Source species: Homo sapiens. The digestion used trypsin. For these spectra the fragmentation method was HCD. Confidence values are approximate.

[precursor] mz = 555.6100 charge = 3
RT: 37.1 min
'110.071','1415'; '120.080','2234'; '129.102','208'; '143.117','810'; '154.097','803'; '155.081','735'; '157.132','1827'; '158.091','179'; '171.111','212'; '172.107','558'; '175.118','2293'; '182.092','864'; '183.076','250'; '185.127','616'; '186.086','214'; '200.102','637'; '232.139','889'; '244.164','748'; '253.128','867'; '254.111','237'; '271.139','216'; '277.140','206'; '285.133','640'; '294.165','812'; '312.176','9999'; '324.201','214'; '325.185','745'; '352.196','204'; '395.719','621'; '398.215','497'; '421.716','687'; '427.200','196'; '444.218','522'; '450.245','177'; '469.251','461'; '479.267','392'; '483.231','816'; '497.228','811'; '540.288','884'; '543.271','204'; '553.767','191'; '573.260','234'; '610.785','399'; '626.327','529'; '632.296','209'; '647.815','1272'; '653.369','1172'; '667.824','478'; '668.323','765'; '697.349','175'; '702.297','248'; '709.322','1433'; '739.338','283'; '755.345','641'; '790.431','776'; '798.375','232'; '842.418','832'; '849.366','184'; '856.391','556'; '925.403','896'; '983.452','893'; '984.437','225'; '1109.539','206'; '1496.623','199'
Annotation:
175.118 y1
312.176 y2
427.200 y3
540.288 y4
653.369 y5
790.431 y6
395.719 y6 2+
469.251 y7 2+
1109.539 y9
647.815 y11 2+
697.349 y12 2+
200.102 b2
271.139 b3
158.091 y1-NH3
294.165 y2-H2O
610.785 y10-NH3 2+
182.092 b2-H2O
183.076 b2-NH3
253.128 b3-H2O
254.111 b3-NH3
352.196 b4-H2O
709.322 b8-H2O
856.391 b9-H2O
497.228 b10-H2O 2+
553.767 b11-H2O 2+
667.824 b13-H2O 2+
172.107 a2
143.117 AV-CO internal
171.111 AV internal
186.086 GQ internal
285.133 FH internal
398.215 FHL internal
110.071 imm H
120.080 imm F
668.323 b13-H2O 2+ M+1
Top candidate: QAAVGQGDFHLLDHR as its M+1 isotope [90%]
Modifications: none | Molecular formula: C72H110N24O22 | Cleavages seen: 11 of 14 | Protein match: Protein SCO2 homolog, mitochondrial (SCO2, O43819) | Position in protein: 96-110 | Taxon: Homo sapiens | Precursor neutral mass: 1663.808 Da (M+1 peak) | Order taken from the database: Q1-A2, G5-Q6, G7-D8